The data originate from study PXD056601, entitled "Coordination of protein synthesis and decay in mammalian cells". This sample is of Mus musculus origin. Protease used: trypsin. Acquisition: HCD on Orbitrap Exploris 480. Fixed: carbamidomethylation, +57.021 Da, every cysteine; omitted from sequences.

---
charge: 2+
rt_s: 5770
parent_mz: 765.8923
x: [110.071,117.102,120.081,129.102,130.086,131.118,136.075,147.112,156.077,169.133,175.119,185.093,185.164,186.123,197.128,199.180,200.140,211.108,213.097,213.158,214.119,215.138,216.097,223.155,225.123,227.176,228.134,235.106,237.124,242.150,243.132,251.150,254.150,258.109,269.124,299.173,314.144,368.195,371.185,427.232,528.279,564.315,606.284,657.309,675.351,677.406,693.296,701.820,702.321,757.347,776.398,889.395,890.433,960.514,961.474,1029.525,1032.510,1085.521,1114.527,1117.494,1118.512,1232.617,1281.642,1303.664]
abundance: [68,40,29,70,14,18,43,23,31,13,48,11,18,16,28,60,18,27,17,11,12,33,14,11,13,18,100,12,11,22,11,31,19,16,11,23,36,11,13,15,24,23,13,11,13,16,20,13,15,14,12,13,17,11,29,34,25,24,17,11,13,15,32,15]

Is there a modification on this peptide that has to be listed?
Negative.

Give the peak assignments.
y1 +H 156.077, y2 +G 213.097, y3 +T 314.144, y4 +I 427.232, y5 +T 528.279, y6 +F 675.351, y7 +T 776.398, y8 +N 890.433, y9 +A 961.474, y10 +A 1032.510, y12 +SL 1232.617, y13 +A 1303.664, b2 +VQ 228.134, b3 +A 299.173, b2-NH3 211.108, b4-H2O 368.195, a2 200.140, imm(H) 110.071, imm(F) 120.081

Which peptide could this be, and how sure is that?
VQASLAANTFTITGH
How sure: very likely, 90%

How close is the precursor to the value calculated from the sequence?
The error is -9.0 ppm relative to the theoretical m/z of 765.8992.

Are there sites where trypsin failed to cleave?
No site was missed.